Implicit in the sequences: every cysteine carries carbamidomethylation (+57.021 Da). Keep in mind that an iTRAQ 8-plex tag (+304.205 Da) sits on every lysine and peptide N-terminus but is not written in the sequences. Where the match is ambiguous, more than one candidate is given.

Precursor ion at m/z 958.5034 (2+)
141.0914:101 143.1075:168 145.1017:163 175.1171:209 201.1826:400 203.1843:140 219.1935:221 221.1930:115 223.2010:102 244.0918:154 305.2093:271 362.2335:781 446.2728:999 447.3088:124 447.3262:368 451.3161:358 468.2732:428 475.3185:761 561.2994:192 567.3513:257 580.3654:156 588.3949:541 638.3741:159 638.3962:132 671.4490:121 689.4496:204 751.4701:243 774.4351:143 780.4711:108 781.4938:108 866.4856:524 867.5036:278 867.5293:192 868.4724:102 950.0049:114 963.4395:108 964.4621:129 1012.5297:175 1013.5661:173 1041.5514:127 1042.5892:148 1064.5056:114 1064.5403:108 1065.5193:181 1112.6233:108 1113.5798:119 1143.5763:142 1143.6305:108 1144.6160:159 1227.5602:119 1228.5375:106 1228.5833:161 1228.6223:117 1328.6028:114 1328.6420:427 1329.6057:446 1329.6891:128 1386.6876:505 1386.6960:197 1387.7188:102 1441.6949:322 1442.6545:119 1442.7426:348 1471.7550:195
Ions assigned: y1 at 175.1171; y4 at 446.2728; y5 at 561.2994; y8 at 963.4395; y9 at 1064.5056; y10 at 1227.5602; y11 at 1328.6028; y12 at 1441.6949; b1 at 362.2335; b2 at 475.3185; b3 at 588.3949; b4 at 689.4496; b4-H2O at 671.4490; a2 at 447.3262; parent-NH3++ at 950.0049
What it could be:
  GLLTYTSWEDALSR | 99%
Mods: only the fixed ones; Calculated mass: 1914.9994 Da; Share of listed intensity explained: 34%; Protein: NADH-ubiquinone oxidoreductase 75 kDa subunit, mitochondrial (NDUFS1, A0ABI7ZB33); Location: 276-289; Species: Felis catus; Neutral mass: 1914.992 Da

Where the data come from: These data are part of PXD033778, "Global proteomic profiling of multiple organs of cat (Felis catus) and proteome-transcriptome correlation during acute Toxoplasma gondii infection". Sample: Felis catus. The protease used was trypsin. Instrument used: TripleTOF 5600.